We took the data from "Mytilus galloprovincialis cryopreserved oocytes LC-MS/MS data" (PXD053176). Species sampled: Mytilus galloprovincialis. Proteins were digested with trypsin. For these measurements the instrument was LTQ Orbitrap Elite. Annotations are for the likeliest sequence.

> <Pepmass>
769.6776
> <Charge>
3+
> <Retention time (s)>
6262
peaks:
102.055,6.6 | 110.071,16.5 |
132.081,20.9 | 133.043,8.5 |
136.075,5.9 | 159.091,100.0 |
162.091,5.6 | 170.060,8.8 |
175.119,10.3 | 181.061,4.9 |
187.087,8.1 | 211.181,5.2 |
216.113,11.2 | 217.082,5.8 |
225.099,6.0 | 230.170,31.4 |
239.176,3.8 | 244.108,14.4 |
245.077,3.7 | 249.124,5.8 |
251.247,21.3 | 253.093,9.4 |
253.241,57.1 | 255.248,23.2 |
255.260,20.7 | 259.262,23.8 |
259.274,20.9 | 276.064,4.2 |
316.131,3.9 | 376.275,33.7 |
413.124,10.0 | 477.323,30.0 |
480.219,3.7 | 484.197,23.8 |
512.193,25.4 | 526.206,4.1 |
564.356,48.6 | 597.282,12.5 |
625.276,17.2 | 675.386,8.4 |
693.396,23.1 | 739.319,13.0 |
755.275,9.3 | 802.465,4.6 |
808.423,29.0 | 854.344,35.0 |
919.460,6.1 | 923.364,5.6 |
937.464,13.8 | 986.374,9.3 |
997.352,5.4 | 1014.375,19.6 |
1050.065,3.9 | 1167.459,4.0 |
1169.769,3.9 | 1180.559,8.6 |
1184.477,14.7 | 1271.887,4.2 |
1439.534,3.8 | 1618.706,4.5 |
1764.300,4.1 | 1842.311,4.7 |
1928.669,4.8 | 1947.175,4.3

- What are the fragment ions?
  376.275 -> y(1), 477.323 -> y(2), 564.356 -> y(3), 693.396 -> y(4), 808.423 -> y(5), 937.464 -> y(6), 1180.559 -> y(8), 512.193 -> b(4), 625.276 -> b(5), 739.319 -> b(6), 854.344 -> b(7), 1014.375 -> b(8), 1184.477 -> b(10), 675.386 -> y(4)-H2O, 919.460 -> y(6)-H2O, 997.352 -> b(8)-NH3, 1167.459 -> b(10)-NH3, 484.197 -> a(4), 597.282 -> a(5), 986.374 -> a(8), 216.113 -> int(GW-CO), 217.082 -> int(ES), 225.099 -> int(DH-CO), 244.108 -> int(GW), 245.077 -> int(ED), 253.093 -> int(DH), 276.064 -> int(C(+57.02)D), 316.131 -> int(WE), 413.124 -> int(C(+57.02)DH), 480.219 -> int(DHLN), 526.206 -> int(C(+57.02)DHL), 102.055 -> imm. E, 110.071 -> imm. H, 133.043 -> imm. C(cam), 159.091 -> imm. W, 230.170 -> cleaved tag

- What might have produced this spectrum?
  VC(+57.02)DHLNDC(+57.02)LGWEDESTK(+229.16) - 0.99

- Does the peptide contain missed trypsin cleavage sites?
  Missed cleavages: none.

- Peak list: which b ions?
  b4, b5, b6, b7, b8 and b10.

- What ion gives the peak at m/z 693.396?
  The peak at m/z 693.396 is the ion y(4), which here means the last 4 residues (ESTK), charge 1+.

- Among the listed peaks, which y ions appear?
  y1, y2, y3, y4, y5, y6 and y8.